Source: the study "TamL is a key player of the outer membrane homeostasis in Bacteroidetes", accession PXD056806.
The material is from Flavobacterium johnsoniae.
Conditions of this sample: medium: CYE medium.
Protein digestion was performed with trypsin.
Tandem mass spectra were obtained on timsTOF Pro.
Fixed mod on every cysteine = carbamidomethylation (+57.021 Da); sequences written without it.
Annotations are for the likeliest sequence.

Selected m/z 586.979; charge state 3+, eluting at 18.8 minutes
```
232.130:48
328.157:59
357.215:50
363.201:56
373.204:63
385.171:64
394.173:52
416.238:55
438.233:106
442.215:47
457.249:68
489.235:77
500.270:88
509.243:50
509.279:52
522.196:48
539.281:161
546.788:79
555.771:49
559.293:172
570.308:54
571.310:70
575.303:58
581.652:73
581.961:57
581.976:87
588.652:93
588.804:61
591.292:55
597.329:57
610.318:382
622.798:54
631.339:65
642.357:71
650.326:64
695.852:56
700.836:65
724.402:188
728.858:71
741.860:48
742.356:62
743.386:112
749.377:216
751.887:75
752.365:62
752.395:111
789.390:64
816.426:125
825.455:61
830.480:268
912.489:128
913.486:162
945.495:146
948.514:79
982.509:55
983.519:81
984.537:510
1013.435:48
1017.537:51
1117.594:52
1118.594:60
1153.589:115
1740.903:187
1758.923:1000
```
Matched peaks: [(830.480, "y7"), (945.495, "y8 +D"), (1117.594, "y10 +TA"), (559.293, "y10++"), (500.270, "b4"), (571.310, "b5 +A"), (642.357, "b6 +A"), (743.386, "b7 +T"), (700.836, "b13++"), (363.201, "b7-H2O++"), (741.860, "b14-NH3++"), (1758.923, "prec"), (742.356, "b14-NH3++ isotope"), (1118.594, "y10 isotope")]
Rank 1: KEIEAATADDKNNVLK (90%)
PTMs: none; Formula: C74H127N21O28; Matched intensity: 32%; Source protein: Glycine dehydrogenase (decarboxylating) (gcvP, A5FMT0); Residues: 870-885; Residues the ladder does not order: K1-E4, D10-N13, V14-K16